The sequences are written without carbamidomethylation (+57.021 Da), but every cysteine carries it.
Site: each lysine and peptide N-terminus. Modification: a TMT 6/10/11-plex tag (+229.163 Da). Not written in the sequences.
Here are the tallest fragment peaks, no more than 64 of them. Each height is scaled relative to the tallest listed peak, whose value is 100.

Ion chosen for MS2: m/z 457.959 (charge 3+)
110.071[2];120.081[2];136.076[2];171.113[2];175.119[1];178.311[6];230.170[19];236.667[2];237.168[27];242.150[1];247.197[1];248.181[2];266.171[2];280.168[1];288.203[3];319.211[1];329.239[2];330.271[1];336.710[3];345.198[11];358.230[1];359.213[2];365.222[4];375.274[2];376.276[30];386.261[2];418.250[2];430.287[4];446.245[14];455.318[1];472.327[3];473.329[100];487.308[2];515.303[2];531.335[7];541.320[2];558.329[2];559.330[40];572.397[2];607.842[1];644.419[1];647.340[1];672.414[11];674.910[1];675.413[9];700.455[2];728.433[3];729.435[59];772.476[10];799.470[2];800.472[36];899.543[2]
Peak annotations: y1 at 376.276; y2 at 473.329; y2(2+) at 237.168; y3 at 572.397; y5 at 700.455; b1 at 345.198; b2 at 446.245; b3 at 559.330; b4 at 672.414; b5 at 729.435; b6 at 800.472; b7 at 899.543; y2-18 at 455.318; b3-18 at 541.320; a2 at 418.250; a3 at 531.335; a4 at 644.419; a6 at 772.476; IG internal at 171.113; IGA internal at 242.150; cleaved tag at 230.170
Best hit: DTIIGAVPK - 99%
Modifications: only the fixed ones | Calculated monoisotopic mass: 1370.8539 Da | Share of listed intensity explained: 84% | Backbone bonds with an ion: 8 of 8 | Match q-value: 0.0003 | Residues whose order the peaks leave open: none

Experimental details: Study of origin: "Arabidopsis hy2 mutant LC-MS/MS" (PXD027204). Sample from Arabidopsis thaliana. Sample details: strain: Col-4; material: seedlings; genotype: wild type; medium: half-strength Murashige and Skoog, 1% sucrose, agar; fraction: 5. Protease: trypsin. Fragmentation was carried out by HCD, with Orbitrap Fusion Lumos as the instrument.